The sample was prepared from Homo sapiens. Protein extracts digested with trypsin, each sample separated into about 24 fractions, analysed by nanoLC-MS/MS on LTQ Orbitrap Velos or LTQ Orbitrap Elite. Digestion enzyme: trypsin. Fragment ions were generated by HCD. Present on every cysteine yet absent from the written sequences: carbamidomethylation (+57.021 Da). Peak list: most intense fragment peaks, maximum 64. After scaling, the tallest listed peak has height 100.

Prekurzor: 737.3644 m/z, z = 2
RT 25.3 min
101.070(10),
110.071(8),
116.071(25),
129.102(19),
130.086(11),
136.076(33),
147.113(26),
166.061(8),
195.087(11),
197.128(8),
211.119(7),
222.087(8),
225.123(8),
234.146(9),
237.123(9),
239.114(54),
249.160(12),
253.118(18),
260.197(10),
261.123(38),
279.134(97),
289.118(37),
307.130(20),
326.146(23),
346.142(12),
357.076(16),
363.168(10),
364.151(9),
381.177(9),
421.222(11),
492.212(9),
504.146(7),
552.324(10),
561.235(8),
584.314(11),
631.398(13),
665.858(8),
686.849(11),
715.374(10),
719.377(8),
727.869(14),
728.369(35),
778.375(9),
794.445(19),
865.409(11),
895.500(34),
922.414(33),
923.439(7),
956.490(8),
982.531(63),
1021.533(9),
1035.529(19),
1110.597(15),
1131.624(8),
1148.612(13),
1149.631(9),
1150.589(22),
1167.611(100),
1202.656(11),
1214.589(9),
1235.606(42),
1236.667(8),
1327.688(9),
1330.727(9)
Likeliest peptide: (+42.01)-TYGQSTYSRQIK [0.90]
Elemental formula: C64H100N18O22
Theoretical neutral mass: 1472.7260 Da
Error: -7.9 ppm
Share of listed intensity explained: 54%
Protein match: 26S proteasome regulatory subunit 7 (PSMC2, P35998)
Protein positions: 35-46
Species: Homo sapiens
Precursor neutral mass: 1472.714 Da
Residues the ladder does not order: T1-Y2, S8-Q10
Annotated peaks: 147.113: y1; 260.197: y2; 631.398: y5; 794.445: y6; 895.500: y7; 982.531: y8; 1110.597: y9; 1167.611: y10; 584.314: y10++; 307.130: b2; 364.151: b3; 492.212: b4; 129.102: y1-H2O; 130.086: y1-NH3; 1150.589: y10-NH3; 289.118: b2-H2O; 346.142: b3-H2O; 561.235: b5-H2O; 116.071: a1; 279.134: a2; 728.369: precursor-H2O++; 101.070: Imm-Q; 136.076: Imm-Y